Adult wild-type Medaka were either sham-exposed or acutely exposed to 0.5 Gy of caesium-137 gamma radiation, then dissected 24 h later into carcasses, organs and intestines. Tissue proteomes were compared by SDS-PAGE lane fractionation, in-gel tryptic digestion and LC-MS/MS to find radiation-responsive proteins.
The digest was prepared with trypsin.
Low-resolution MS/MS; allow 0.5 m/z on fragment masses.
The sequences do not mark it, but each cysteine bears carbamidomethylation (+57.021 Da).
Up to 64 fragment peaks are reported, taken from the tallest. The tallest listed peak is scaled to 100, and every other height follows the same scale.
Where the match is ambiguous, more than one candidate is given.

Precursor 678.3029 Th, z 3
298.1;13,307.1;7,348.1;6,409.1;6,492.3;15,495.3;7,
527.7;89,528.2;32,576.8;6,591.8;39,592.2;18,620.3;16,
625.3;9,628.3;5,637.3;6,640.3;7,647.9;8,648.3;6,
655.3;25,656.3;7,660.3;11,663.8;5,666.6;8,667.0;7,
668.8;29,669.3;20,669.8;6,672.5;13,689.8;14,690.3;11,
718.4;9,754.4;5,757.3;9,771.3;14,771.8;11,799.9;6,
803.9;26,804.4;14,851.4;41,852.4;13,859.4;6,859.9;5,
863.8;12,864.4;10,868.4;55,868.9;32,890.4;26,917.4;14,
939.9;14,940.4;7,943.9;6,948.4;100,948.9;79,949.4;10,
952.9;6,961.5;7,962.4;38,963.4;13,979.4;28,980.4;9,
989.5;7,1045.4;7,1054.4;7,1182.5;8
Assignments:
  307.1 y2+ +CK
  492.3 y4+ +GQ
  655.3 y5+ +Y
  754.4 y6+ +V
  851.4 y7+ +P
  979.4 y8+ +Q
  803.9 y14++
  868.4 y15++ +E
  948.4 y16++ +C
  298.1 b2+ +HC
  1054.4 b9+
  527.7 b9++
  1182.5 b10+ +Q
  592.2 b10++
  640.3 b11++ +P
  689.8 b12++ +V
  771.3 b13++ +Y
  799.9 b14++ +G
  863.8 b15++ +Q
  943.9 b16++ +C
  962.4 y8-NH3+
  859.4 y15-H2O++
  409.1 b3-H2O+
  939.9 y16-NH3++ or y16-H2O++
  672.5 precursor-H2O+++
  656.3 y5+ isotope
  963.4 y8-NH3+ isotope
  980.4 y8+ isotope
What it could be:
- HCEARPTSDQPVYGQCK (99%)
Formula: C83H129N27O29S2; Intensity explained: 55%; Neutral mass: 2031.887 Da